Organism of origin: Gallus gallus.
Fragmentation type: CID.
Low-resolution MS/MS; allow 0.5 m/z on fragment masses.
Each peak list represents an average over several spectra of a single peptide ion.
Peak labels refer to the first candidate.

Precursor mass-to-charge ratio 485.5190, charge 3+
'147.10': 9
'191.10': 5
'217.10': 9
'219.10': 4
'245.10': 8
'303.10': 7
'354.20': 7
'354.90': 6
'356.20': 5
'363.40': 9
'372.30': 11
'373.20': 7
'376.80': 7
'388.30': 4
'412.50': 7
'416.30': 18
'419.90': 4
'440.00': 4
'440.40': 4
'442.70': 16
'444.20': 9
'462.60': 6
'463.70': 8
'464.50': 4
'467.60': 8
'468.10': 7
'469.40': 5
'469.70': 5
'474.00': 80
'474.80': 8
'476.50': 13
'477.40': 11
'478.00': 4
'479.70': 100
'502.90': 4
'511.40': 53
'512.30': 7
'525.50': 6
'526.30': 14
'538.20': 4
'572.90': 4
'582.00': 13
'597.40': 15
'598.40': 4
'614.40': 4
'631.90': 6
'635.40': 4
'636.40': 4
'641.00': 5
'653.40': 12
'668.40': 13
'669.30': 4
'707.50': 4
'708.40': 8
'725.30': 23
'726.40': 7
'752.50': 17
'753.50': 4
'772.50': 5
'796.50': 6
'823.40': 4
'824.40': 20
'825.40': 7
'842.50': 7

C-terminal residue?
Arginine, i.e. R.

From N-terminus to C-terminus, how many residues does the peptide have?
Residue count: 14.

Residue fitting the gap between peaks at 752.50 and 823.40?
Delta = 70.90; match: alanine (A) (residue mass 71.04).

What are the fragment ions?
{"a2": 217.10, "b2": 245.10, "y7^2": 376.80, "y8^2": 412.50, "b4 or b9^2": 416.30, "prec-H2O^3": 479.70, "y10-H2O^2": 511.40, "b6-H2O": 614.40, "y7": 752.50, "y7+i": 753.50, "y8": 823.40}

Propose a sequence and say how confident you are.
{"EDNGDTAGAWGCCR": 0.95}

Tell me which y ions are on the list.
y7 and y8.